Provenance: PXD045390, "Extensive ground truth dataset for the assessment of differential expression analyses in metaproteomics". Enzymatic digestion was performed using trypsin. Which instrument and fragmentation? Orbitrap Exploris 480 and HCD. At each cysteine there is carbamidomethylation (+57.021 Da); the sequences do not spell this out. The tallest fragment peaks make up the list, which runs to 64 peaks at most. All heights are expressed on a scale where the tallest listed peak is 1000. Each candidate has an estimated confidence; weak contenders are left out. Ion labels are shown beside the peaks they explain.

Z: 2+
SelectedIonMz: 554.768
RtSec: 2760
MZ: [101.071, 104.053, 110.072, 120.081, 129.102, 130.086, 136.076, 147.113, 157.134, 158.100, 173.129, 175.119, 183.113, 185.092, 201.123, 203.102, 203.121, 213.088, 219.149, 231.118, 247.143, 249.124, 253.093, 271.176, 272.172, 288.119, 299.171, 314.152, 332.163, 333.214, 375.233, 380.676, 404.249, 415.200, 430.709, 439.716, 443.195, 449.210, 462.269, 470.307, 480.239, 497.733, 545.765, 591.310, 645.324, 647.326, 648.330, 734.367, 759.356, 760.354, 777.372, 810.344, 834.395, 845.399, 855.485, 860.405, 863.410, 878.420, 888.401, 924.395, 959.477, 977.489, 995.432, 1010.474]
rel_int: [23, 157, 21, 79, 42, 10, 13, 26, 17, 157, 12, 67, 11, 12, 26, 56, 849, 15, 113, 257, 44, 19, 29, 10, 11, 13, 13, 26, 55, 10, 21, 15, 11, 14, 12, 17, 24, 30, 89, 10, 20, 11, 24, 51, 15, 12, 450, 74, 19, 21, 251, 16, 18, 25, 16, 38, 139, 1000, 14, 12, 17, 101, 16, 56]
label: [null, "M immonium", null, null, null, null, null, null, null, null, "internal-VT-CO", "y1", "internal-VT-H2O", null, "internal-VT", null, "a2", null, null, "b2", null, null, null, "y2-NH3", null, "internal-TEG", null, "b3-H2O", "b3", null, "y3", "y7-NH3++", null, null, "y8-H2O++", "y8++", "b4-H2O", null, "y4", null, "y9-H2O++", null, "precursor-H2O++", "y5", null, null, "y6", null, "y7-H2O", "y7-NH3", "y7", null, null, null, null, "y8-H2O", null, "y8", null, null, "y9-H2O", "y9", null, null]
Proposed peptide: MVTEGESSLR
ID confidence: firm
Theoretical neutral mass: 1107.5230 Da | Cleavages seen: 8 of 9 | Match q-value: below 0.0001 | Observed mass: 1107.521 Da | Order taken from the database: S8-L9